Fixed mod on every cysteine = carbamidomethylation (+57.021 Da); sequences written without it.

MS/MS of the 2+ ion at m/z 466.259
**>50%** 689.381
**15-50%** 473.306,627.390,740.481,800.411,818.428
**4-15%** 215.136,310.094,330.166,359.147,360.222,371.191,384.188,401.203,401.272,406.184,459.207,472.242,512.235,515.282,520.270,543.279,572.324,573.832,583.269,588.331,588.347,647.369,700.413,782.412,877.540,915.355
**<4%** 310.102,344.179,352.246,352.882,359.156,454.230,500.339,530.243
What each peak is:
| m/z | ion |
|---|---|
| 360.222 | y4 |
| 473.306 | y5 +L |
| 588.331 | y6 +D |
| 689.381 | y7 +T |
| 818.428 | y8 +E |
| 344.179 | b3 +IET |
| 459.207 | b4 +D |
| 800.411 | y8-18 |
| 401.203 | y8-17^2 |
| 215.136 | a2 |
| 330.166 | int(TDL) |
| 371.191 | int(DLAA) |
ID: IETDLAAAK
Confidence: 0.99
Formula: C40H70N10O15
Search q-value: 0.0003
Protein match: Oligoendopeptidase F (CCNA_03422, A0A0H3CEW3)
Protein's organism: Caulobacter vibrioides
Precursor neutral mass: 930.503 Da

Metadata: The sample is from Caulobacter vibrioides NA1000. Conditions of this sample: strain: NA1000; medium: PYE. The digesting enzyme was trypsin. What were the spectra measured on? timsTOF Pro.